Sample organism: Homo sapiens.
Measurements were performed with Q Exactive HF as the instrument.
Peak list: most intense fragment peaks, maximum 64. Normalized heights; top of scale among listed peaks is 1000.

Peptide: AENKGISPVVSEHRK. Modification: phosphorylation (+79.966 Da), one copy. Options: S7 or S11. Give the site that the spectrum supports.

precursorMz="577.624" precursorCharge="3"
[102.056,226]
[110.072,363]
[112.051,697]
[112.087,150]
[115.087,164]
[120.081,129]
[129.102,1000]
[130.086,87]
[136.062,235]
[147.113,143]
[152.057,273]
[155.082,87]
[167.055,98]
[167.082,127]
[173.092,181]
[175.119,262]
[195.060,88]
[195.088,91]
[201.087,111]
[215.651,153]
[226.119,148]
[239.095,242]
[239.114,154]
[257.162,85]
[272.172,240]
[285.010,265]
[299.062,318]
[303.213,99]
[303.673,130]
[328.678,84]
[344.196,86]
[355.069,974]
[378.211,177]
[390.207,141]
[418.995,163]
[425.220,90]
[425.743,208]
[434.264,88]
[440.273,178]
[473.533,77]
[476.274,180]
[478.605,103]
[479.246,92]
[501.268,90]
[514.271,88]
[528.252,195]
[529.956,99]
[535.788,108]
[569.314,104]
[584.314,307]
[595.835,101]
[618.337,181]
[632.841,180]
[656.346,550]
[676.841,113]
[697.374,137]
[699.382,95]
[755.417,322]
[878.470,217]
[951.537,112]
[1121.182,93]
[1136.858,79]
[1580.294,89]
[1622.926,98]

Modified at S7: AENKGIS[+79.9663]PVVSEHRK. ion(s): y8^2+ at 476.274, y5 at 656.346 and y6 at 755.417 | fits: S7 | does not fit: S11.

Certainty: very high, 99%
Fragment annotation: 129.102 [y1-18], 656.346 [y5], 110.072 [H immonium], 755.417 [y6], 102.056 [E immonium], 878.470 [b9-98], 173.092 [a2], 476.274 [y8^2+], 440.273 [y3], 378.211 [y6^2+], 112.087 [R-17 immonium], 147.113 [y1], 390.207 [b8-98^2+], 951.537 [y8], 201.087 [b2], 569.314 [y4], 595.835 [y11-98^2+], 303.213 [y2], 130.086 [y1-17], 328.678 [y5^2+]